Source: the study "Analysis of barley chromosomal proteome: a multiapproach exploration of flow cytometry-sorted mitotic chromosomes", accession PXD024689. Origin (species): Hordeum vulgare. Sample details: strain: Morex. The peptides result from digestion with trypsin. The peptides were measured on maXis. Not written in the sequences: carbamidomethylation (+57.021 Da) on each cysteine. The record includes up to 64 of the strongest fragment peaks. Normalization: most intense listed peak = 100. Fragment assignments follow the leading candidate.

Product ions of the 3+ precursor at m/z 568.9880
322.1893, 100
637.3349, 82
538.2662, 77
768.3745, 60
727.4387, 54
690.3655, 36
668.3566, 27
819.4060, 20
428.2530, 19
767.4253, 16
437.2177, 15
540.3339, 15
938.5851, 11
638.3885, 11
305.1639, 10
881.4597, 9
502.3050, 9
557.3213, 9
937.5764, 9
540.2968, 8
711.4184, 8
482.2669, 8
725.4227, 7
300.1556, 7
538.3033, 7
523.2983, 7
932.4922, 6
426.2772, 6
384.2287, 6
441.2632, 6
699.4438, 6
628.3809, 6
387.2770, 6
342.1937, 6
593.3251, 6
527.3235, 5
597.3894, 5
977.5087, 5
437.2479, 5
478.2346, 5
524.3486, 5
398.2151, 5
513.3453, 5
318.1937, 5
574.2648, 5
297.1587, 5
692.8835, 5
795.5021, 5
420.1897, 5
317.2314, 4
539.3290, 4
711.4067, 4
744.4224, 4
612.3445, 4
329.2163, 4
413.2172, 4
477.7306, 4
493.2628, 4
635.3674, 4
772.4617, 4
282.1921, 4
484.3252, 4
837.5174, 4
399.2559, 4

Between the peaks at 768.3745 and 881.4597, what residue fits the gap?
The interval measures 113.0852 and matches leucine or isoleucine (L/I), residue mass 113.0841.

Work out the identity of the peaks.
322.1893: y2
437.2177: y3
538.2662: y4
637.3349: y5
768.3745: y6
881.4597: y7
727.4387: b7
937.5764: b9
305.1639: y2-NH3
420.1897: y3-NH3
699.4438: a7
300.1556: EGL internal
428.2530: LKEG internal

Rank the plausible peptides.
VSLKEGLPLMVTDFR
Posterior probability: 99%

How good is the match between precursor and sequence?
The error is +8.3 ppm, given a calculated m/z of 568.9833.

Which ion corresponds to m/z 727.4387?
The peak at m/z 727.4387 comes from b7, that is, the first 7 residues (VSLKEGL), charge 1+.

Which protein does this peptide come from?
UDP-glucuronate decarboxylase (LOC123444955, A0A8I6XQW2), residues 388 to 402; it is shared, with other genes numbering 1.